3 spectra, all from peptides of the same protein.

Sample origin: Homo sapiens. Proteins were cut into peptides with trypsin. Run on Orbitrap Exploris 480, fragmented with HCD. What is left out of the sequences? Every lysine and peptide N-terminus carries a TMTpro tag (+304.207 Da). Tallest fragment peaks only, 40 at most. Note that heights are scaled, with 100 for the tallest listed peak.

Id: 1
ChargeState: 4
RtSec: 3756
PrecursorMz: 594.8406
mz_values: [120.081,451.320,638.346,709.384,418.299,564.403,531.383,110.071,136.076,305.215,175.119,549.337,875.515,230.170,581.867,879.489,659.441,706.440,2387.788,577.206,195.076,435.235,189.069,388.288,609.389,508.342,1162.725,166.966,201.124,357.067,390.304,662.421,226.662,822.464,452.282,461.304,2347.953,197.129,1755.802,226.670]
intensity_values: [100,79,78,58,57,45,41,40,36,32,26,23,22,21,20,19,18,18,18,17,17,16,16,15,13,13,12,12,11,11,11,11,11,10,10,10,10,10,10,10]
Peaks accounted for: {"Imm-F": 120.081, "Imm-Y": 136.076, "y1": 175.119, "cleaved tag": 305.215, "y3": 435.235, "b1": 452.282, "y7^2": 581.867, "b3": 638.346, "b4": 709.384, "b5": 822.464, "b6": 879.489, "y7": 1162.725}
Match: FGEAIGMGFPVKVPYR
P(correct): 99%

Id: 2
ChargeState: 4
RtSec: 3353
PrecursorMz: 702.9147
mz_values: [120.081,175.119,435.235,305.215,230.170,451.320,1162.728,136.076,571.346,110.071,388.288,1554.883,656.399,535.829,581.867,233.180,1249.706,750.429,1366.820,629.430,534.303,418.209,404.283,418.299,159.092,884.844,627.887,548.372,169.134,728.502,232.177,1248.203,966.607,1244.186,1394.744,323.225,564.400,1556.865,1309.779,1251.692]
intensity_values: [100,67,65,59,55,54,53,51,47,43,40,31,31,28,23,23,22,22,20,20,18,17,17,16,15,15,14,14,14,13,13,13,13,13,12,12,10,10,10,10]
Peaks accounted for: {"Imm-F": 120.081, "Imm-Y": 136.076, "y1": 175.119, "cleaved tag": 305.215, "y3-17": 418.209, "y3": 435.235, "y4": 534.303, "b4^2": 535.829, "b5^2": 571.346, "y7^2": 581.867, "b6^2": 627.887, "int PVK": 629.430, "b7^2": 656.399, "int PVKV": 728.502, "b9^2": 750.429, "y5": 966.607, "y7": 1162.728, "y9": 1366.820, "y11": 1554.883}
Match: KFGEAIGMGFPVKVPYR
P(correct): 99%

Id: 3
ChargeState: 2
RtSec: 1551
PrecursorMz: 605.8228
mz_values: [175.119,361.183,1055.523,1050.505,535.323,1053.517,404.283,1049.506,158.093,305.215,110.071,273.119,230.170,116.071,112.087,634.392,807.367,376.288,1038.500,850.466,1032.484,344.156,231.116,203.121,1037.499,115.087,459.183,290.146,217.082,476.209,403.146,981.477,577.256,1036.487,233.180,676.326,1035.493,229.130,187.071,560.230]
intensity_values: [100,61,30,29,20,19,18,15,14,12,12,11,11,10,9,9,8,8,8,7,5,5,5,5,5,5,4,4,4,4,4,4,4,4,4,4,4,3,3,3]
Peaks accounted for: {"Imm-R-17": 112.087, "y1-17": 158.093, "y1": 175.119, "int DA": 187.071, "int MV-28": 203.121, "int TD": 217.082, "int MV": 231.116, "y2-17": 273.119, "y2": 290.146, "cleaved tag": 305.215, "y3-17": 344.156, "y3": 361.183, "a1": 376.288, "int TDAD": 403.146, "b1": 404.283, "y4-17": 459.183, "y4": 476.209, "b2": 535.323, "y5-17": 560.230, "y5": 577.256, "b3": 634.392, "y6": 676.326, "y7": 807.367, "b5": 850.466}
Match: VMVTDADR
P(correct): 99%

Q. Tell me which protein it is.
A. General transcription factor II-I (GTF2I, P78347).

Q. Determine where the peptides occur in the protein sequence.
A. VMVTDADR (199-206), KFGEAIGMGFPVKVPYR (879-895), FGEAIGMGFPVKVPYR (880-895).

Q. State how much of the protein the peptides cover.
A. Of the 998 residues in the protein, the peptides cover 25, or 3%.